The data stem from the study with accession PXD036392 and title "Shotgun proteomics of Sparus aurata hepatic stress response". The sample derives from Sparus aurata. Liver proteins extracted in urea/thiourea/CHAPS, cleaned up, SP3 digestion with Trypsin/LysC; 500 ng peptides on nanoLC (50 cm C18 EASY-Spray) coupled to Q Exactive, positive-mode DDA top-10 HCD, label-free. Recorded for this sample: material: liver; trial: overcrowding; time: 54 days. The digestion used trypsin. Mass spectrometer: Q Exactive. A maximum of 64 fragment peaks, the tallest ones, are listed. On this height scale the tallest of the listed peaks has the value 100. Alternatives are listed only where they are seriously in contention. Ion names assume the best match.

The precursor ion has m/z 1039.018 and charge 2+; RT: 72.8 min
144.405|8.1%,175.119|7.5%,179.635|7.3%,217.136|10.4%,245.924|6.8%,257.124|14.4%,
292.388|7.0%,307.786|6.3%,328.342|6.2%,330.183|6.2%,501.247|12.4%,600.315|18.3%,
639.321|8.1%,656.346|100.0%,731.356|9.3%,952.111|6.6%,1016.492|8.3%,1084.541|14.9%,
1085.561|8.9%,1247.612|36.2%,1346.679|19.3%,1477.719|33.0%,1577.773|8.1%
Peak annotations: 175.119 y1 +R, 656.346 y5, 1084.541 y9, 1247.612 y10 +Y, 1346.679 y11 +V, 1477.719 y12 +M, 501.247 b4, 600.315 b5 +V, 731.356 b6 +M, 639.321 y5-NH3, 217.136 a2, 257.124 QQ internal, 330.183 VMV internal
Peptide candidates:
#1 MIQQVMVYNNTVPQQQR | highly likely, 90%
Mods: none | Elemental formula: C88H145N27O27S2 | Calculated monoisotopic mass: 2076.0245 Da | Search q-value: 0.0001 | Source protein: Ketohexokinase (KHK, A0A671UQB6) | Measured neutral mass: 2076.021 Da